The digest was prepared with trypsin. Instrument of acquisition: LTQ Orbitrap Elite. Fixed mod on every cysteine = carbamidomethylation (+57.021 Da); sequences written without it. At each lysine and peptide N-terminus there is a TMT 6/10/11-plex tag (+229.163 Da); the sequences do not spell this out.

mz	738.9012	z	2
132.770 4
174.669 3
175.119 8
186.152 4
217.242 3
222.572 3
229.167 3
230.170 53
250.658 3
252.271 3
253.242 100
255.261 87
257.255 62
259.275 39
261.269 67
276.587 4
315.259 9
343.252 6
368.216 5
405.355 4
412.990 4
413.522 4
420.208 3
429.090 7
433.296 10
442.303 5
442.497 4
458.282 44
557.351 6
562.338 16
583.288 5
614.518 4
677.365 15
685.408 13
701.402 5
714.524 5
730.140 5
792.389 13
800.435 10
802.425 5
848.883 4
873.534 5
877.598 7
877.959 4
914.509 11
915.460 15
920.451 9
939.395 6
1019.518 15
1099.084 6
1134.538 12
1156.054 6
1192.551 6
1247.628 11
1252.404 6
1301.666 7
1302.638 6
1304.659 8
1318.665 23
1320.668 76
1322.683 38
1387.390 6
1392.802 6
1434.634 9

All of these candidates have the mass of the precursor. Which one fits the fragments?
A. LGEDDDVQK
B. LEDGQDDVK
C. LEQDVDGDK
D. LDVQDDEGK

Option: D; peptide: LDVQDDEGK.

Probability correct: 99%
Ion assignments: intact tag (230.170) | b2 (458.282) | y3 (562.338) | y7 (1019.518) | b6 (915.460) | y4 (677.365) | y5 (792.389) | b4 (685.408) | y8 (1134.538) | y2 (433.296) | b5 (800.435) | y6 (920.451) | a1 (315.259) | b1 (343.252) | b3 (557.351)